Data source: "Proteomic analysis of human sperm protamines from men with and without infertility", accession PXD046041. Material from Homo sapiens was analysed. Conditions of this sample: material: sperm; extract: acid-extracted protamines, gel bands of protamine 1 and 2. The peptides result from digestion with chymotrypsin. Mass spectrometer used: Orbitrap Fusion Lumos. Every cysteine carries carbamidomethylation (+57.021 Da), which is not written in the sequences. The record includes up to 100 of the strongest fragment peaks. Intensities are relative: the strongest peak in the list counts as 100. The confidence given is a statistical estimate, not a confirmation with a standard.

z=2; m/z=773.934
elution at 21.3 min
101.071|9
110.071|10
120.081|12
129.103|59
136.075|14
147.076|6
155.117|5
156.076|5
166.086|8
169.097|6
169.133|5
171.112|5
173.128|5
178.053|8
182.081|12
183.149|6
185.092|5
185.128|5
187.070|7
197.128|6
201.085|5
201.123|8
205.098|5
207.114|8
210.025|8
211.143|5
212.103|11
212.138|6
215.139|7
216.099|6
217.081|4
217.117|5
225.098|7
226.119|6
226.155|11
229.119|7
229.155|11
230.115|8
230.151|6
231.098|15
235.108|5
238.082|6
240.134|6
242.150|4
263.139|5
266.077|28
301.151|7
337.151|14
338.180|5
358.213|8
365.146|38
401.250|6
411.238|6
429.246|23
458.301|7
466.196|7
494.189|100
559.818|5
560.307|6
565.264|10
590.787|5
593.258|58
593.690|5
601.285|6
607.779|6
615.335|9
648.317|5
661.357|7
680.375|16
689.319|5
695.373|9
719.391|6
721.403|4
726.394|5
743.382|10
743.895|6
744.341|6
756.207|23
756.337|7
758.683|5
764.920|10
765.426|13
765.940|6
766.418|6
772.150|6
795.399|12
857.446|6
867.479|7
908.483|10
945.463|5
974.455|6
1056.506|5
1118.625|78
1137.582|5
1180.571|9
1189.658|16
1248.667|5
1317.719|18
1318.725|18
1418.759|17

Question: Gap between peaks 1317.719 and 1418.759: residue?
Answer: The gap is 101.040, which matches threonine (T), residue mass 101.048.

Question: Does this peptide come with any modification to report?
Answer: Modifications to report: none.

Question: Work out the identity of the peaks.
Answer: 182.081 y1 +Y | 680.375 y6 | 795.399 y7 +D | 908.483 y8 +I | 1118.625 y10 +PI | 559.818 y10²⁺ | 1189.658 y11 +A | 1317.719 y13 +GA | 1418.759 y14 +T | 230.151 b2 +KT | 358.213 b4 +GA | 429.246 b5 +A | 212.138 b2-H2O | 411.238 b5-H2O | 401.250 a5 | 764.920 prec-H2O²⁺ | 765.426 prec-NH3²⁺ | 212.103 int TGA-H2O | 230.115 int TGA | 240.134 int AAP | 301.151 int TGAA | 136.075 imm(Y) | 1318.725 y13 M+1

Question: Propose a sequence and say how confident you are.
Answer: KTGAAPIIDVVRSGY (99%)

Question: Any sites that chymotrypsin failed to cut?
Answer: No site was missed.

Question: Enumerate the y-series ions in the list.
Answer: y1, y6, y7, y8, y10, y11, y13 and y14.

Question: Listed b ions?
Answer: b2, b4 and b5.